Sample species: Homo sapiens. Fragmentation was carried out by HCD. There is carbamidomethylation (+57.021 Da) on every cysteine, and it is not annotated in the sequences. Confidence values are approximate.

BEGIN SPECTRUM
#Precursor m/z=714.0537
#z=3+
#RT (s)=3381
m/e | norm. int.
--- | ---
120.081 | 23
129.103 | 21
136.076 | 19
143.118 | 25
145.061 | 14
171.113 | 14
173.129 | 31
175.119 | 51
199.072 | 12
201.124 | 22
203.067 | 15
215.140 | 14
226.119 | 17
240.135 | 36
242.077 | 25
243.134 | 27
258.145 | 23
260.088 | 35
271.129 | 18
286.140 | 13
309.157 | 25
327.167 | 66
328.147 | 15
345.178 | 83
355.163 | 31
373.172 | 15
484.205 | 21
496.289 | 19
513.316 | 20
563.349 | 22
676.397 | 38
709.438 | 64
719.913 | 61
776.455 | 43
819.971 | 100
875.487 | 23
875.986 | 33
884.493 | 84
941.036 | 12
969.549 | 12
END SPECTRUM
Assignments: 175.119: y1 +R, 513.316: y4 +PQL, 709.438: y6 +PV, 563.349: y9²⁺ +FLR, 676.397: y11²⁺ +PE, 719.913: y12²⁺ +S, 776.455: y13²⁺ +L, 819.971: y14²⁺ +S, 884.493: y15²⁺ +E, 941.036: y16²⁺ +L, 969.549: y17²⁺ +G, 203.067: b2 +SN(deam), 260.088: b3 +G, 373.172: b4 +L, 496.289: y4-NH3, 875.487: y15-H2O²⁺, 875.986: y15-NH3²⁺, 242.077: b3-H2O, 355.163: b4-H2O, 484.205: b5-H2O, 345.178: a4, 143.118: GL-CO internal, 171.113: GL internal, 173.129: SL-CO internal, 201.124: SL internal, 215.140: LE-CO internal, 226.119: PQ internal, 243.134: LE internal, 286.140: N(deam)GL internal, 120.081: imm F
Proposed peptide: SN(deam)GLESLSPEFLRPVPQLR
Estimated probability: 99%
Also possible: none in contention
Chemical formula: C95H154N26O30 | Bonds covered: 11 of 18 | From protein: Leucine-rich alpha-2-glycoprotein (LRG1, P02750)